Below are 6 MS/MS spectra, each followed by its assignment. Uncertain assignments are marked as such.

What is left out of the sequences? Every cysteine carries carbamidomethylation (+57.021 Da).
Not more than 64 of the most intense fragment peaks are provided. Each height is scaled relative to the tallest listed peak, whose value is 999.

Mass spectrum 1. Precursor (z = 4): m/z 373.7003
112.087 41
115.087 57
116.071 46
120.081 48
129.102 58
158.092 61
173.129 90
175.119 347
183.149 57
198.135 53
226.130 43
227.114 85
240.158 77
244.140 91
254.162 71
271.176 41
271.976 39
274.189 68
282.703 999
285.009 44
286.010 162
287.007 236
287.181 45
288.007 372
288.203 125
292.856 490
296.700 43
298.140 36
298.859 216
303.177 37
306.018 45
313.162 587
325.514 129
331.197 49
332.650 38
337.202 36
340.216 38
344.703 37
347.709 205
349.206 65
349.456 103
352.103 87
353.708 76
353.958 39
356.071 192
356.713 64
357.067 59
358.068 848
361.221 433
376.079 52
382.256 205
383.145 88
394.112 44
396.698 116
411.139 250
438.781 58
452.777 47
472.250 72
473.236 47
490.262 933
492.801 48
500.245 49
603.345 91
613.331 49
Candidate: SRS[Phospho]PRKPIDSLR
Est. probability: 0.98
Modifications: phosphorylation on S3 | From protein: Serine/arginine repetitive matrix protein 2 (SRRM2, Q9UQ35)
Assigned peaks: 490.262: y4; 313.162: b3-H3PO4; 361.221: y9+++; 175.119: y1; 411.139: b3; 347.709: b6-H3PO4++; 382.256: int PRK; 288.203: y2; 396.698: b6++; 349.456: prec-H3PO4++++ isotope; 603.345: y5; 244.140: b2; 383.145: a3; 227.114: b2-NH3; 472.250: y4-H2O; 254.162: int PR; 349.206: prec-H3PO4++++; 158.092: y1-NH3; 492.801: y8++; 473.236: y4-NH3; 452.777: b8-H3PO4++; 394.112: b3-NH3; 226.130: b2-H2O; 271.176: y2-NH3; 112.087: immonium R-NH3; 332.650: b5++

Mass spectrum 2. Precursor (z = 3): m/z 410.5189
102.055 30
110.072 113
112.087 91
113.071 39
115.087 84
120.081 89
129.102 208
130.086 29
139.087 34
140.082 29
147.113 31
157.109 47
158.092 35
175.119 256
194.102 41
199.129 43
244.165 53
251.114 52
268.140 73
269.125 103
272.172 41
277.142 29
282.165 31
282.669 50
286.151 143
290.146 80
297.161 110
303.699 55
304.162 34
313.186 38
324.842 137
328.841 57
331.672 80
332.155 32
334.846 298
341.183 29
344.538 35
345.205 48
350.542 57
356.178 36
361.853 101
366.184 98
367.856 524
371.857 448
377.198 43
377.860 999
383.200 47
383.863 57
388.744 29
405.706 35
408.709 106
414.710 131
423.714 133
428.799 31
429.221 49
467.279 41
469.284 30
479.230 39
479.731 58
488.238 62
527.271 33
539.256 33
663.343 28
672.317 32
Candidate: ERPSS[Phospho]FRDR
Est. probability: 0.85
Close rivals: ERPS[Phospho]SFRDR 0.15
Modifications: phosphorylation on S5 | From protein: Arginine/serine-rich protein PNISR (PNISR, Q8TF01)
Assigned peaks, taking the likeliest candidate: 377.860: prec-H3PO4+++; 175.119: y1; 286.151: b2; 423.714: y7-H3PO4++; 297.161: y4++; 269.125: b2-NH3; 112.087: immonium R-NH3; 120.081: immonium F; 290.146: y2; 331.672: y5-H3PO4++; 268.140: b2-H2O; 429.221: y3-NH3; 157.109: y1-H2O; 383.200: b3; 479.230: b8-H3PO4++; 158.092: y1-NH3; 539.256: b5-H3PO4; 102.055: a1

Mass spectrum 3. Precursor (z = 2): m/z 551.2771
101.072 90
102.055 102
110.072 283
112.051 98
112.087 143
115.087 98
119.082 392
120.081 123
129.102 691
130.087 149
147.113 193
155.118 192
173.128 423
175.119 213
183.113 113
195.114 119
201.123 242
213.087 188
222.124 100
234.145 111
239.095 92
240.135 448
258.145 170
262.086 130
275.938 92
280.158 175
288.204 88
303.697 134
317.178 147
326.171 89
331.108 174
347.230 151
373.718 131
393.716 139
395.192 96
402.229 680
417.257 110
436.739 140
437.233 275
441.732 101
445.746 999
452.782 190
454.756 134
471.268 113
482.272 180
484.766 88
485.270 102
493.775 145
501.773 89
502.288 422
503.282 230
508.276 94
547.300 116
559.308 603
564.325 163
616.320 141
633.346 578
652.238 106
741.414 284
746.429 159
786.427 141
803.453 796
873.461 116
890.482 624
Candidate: LSIERFT[Phospho]R
Est. probability: 0.99
Modifications: phosphorylation on T7
Assigned peaks: 445.746: y7-H3PO4++; 803.453: y6-H3PO4; 402.229: y6-H3PO4++; 890.482: y7-H3PO4; 173.128: a2; 502.288: prec-H3PO4++; 201.123: b2; 175.119: y1; 746.429: b6; 112.087: immonium R-NH3; 373.718: b6++; 120.081: immonium F; 183.113: b2-H2O; 102.055: immonium E

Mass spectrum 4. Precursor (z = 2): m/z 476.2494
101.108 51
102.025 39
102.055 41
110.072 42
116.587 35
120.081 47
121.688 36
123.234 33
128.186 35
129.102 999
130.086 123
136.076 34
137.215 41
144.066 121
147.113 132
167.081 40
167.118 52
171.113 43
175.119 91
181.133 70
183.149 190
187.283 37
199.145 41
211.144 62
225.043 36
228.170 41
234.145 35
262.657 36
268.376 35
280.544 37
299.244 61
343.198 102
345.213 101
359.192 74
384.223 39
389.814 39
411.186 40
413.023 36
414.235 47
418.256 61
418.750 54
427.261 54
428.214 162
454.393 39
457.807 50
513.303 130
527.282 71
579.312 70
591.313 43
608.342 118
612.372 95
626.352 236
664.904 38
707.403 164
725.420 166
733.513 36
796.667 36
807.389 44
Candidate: not identified

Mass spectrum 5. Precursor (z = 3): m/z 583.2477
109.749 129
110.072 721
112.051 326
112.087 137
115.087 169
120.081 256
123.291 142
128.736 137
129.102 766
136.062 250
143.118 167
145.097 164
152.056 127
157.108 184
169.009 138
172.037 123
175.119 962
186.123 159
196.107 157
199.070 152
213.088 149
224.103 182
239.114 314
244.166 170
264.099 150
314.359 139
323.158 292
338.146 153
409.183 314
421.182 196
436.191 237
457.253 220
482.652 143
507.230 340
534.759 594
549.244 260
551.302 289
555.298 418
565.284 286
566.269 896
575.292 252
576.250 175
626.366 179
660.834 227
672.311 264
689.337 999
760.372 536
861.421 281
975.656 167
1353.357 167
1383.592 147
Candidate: not identified

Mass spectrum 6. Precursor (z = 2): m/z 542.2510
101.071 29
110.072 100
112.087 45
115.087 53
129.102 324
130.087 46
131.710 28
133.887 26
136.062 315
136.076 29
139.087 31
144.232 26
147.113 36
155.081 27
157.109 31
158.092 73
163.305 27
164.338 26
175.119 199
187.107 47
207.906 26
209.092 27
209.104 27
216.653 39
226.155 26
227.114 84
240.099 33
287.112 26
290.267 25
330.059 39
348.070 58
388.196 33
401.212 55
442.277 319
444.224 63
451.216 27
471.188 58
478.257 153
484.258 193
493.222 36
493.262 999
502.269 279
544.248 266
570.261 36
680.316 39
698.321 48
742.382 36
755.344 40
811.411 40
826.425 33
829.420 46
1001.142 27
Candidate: SRSGSS[Phospho]PGLR
Est. probability: 0.85
Close rivals: SRSGS[Phospho]SPGLR 0.10
Modifications: phosphorylation on S6 | From protein: Serine/arginine repetitive matrix protein 2 (SRRM2, Q9UQ35)
Assigned peaks, taking the likeliest candidate: 493.262: prec-H3PO4++; 442.277: y4; 544.248: b6-H3PO4; 175.119: y1; 227.114: b2-NH3; 158.092: y1-NH3; 698.321: b8-H3PO4; 112.087: immonium R-NH3; 811.411: b9-H3PO4; 742.382: y8-H3PO4; 388.196: b4; 157.109: y1-H2O; 155.081: int PG

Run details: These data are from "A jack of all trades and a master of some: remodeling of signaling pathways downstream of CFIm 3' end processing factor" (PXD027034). Sample source (organism): Homo sapiens. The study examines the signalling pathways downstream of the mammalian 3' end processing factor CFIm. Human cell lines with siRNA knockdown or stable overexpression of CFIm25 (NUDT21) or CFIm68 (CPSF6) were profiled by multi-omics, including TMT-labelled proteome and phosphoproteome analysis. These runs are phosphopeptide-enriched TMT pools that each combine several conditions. MS instrument: Q Exactive HF.